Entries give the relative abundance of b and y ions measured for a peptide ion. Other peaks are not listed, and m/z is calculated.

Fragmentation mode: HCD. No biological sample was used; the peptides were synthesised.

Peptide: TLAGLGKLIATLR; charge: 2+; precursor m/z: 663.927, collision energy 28
{175.119, 9} y1;{215.139, 28} b2;{286.176, 8} b3;{288.203, 2} y2;{343.198, 18} b4;{389.251, 6} y3
{436.290, 5} y8++;{456.282, 12} b5;{460.288, 13} y4;{492.832, 4} y9++;{513.303, 2} b6;{521.343, 33} y10++
{556.861, 100} y11++;{573.372, 21} y5;{613.403, 12} y12++;{641.398, 7} b7;{686.456, 36} y6;{754.482, 11} b8
{814.551, 13} y7;{867.566, 8} b9;{871.572, 71} y8;{938.603, 4} b10;{984.656, 8} y9;{1041.678, 20} y10
{1112.715, 33} y11;{1152.735, 4} b12

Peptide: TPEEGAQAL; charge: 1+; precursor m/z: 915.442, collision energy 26
{199.108, 7} b2;{328.150, 14} b3;{331.198, 12} y3;{457.193, 45} b4;{514.214, 19} b5;{585.251, 68} b6
{588.299, 19} y6;{713.310, 100} b7;{717.341, 8} y7;{784.347, 99} b8;{814.394, 21} y8

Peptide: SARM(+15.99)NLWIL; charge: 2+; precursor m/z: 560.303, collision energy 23
{132.102, 44} y1;{245.186, 85} y2;{345.174, 10} b6++;{431.265, 11} y3;{438.213, 57} b7++;{462.213, 6} b4
{494.755, 73} b8++;{689.340, 25} b6;{875.419, 100} b7;{988.503, 17} b8

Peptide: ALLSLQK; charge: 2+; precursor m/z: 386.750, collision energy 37
{147.113, 41} y1;{185.128, 83} b2;{275.171, 77} y2;{298.213, 1} b3;{388.255, 45} y3;{475.287, 100} y4
{588.372, 68} y5;{701.456, 6} y6

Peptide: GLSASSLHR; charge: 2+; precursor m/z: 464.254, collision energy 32
{171.113, 29} b2;{175.119, 45} y1;{258.145, 20} b3;{300.167, 8} y5++;{312.178, 8} y2;{335.685, 9} y6++
{379.201, 22} y7++;{512.294, 12} y4;{599.326, 49} y5;{670.363, 28} y6;{757.395, 100} y7

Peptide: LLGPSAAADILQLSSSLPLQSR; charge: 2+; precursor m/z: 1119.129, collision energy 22
{175.119, 10} y1;{262.151, 13} y2;{390.210, 10} y3;{600.346, 100} y5;{610.356, 8} b7;{681.393, 8} b8
{713.430, 18} y6;{796.420, 10} b9;{800.462, 26} y7;{887.495, 21} y8;{909.504, 19} b10;{974.527, 38} y9
{977.534, 16} y19++;{1006.045, 42} y20++;{1022.588, 19} b11;{1087.611, 25} y10;{1150.647, 19} b12;{1215.669, 28} y11
{1263.731, 20} b13;{1328.753, 24} y12;{1350.763, 6} b14;{1441.837, 6} y13;{1524.827, 8} b16;{1556.864, 8} y14
{1627.901, 11} y15;{1637.911, 33} b17;{1698.938, 10} y16

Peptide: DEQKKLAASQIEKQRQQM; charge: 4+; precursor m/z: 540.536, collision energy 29
{150.058, 50} y1;{245.077, 36} b2;{315.166, 7} b5++;{371.708, 26} b6++;{373.135, 13} b3;{407.227, 15} b7++
{409.719, 13} y6++;{474.240, 11} y7++;{486.261, 8} b9++;{501.230, 9} b4;{530.782, 18} y8++;{550.291, 26} b10++
{562.277, 13} y4;{585.323, 12} b15+++;{594.811, 15} y9++;{596.337, 20} y15+++;{606.833, 8} b11++;{628.010, 14} b16+++
{629.325, 34} b5;{638.327, 82} y10++;{639.023, 34} y16+++;{670.696, 18} b17+++;{671.354, 33} b12++;{673.846, 63} y11++
{682.037, 19} y17+++;{690.335, 28} y5;{709.364, 100} y12++;{735.402, 18} b13++;{742.409, 9} b6;{765.906, 19} y13++
{818.430, 14} y6

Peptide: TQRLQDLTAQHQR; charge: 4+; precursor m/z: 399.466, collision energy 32
{175.119, 35} y1;{193.611, 7} b3++;{220.622, 24} y3++;{230.114, 8} b2;{250.153, 2} b4++;{284.651, 8} y4++
{303.178, 54} y2;{320.170, 34} y5++;{370.694, 74} y6++;{371.696, 15} b6++;{386.215, 21} b3;{427.236, 19} y7++
{428.238, 12} b7++;{440.236, 100} y3;{455.916, 28} y11+++;{484.749, 19} y8++;{498.603, 31} y12+++;{514.280, 7} b9++
{568.295, 65} y4;{627.357, 7} b5;{639.332, 73} y5;{740.380, 55} y6;{742.384, 18} b6;{853.464, 3} y7
{855.468, 6} b7

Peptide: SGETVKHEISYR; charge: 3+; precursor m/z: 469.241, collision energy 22
{145.061, 33} b2;{175.119, 4} y1;{213.111, 1} y3++;{269.653, 2} y4++;{274.103, 22} b3;{334.174, 3} y5++
{338.182, 5} y2;{370.190, 18} b7++;{375.151, 7} b4;{402.704, 21} y6++;{425.214, 38} y3;{434.712, 50} b8++
{466.751, 28} y7++;{474.219, 3} b5;{491.254, 24} b9++;{516.285, 28} y8++;{534.770, 3} b10++;{538.298, 32} y4
{566.809, 100} y9++;{602.314, 1} b6;{631.330, 61} y10++;{659.841, 38} y11++;{667.341, 18} y5;{739.373, 3} b7
{804.400, 6} y6;{868.416, 2} b8;{932.495, 1} y7

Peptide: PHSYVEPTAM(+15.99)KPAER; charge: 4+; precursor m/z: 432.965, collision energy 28
{175.119, 10} y1;{235.119, 17} b2;{236.629, 5} y4++;{322.151, 4} b3;{339.511, 42} y9+++;{357.166, 5} b6++
{374.195, 7} y6++;{375.199, 4} y3;{409.713, 13} y7++;{460.237, 27} y8++;{472.251, 42} y4;{485.214, 40} b4
{508.763, 100} y9++;{584.283, 38} b5;{600.346, 6} y5;{713.325, 12} b6

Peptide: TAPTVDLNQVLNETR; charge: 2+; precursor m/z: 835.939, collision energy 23
{173.092, 2} b2;{175.119, 4} y1;{270.145, 1} b3;{276.167, 4} y2;{371.193, 1} b4;{405.209, 3} y3
{470.261, 3} b5;{519.252, 7} y4;{585.288, 1} b6;{632.336, 7} y5;{650.846, 1} y11++;{698.372, 2} b7
{731.405, 4} y6;{749.897, 100} y13++;{785.415, 4} y14++;{812.415, 1} b8;{859.463, 5} y7;{940.473, 1} b9
{973.506, 9} y8;{1039.542, 2} b10;{1086.590, 4} y9;{1201.617, 11} y10;{1300.686, 4} y11;{1401.733, 2} y12
{1498.786, 2} y13

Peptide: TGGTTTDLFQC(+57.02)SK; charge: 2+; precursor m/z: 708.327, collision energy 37
{147.113, 14} y1;{159.076, 75} b2;{216.098, 52} b3;{234.145, 25} y2;{317.146, 12} b4;{391.697, 1} y6++
{394.175, 100} y3;{418.193, 2} b5;{519.241, 3} b6;{522.234, 39} y4;{634.268, 8} b7;{669.302, 65} y5
{747.352, 1} b8;{782.387, 39} y6;{897.413, 37} y7;{998.461, 36} y8;{1099.509, 21} y9;{1200.557, 4} y10
{1257.578, 3} y11;{1314.599, 1} y12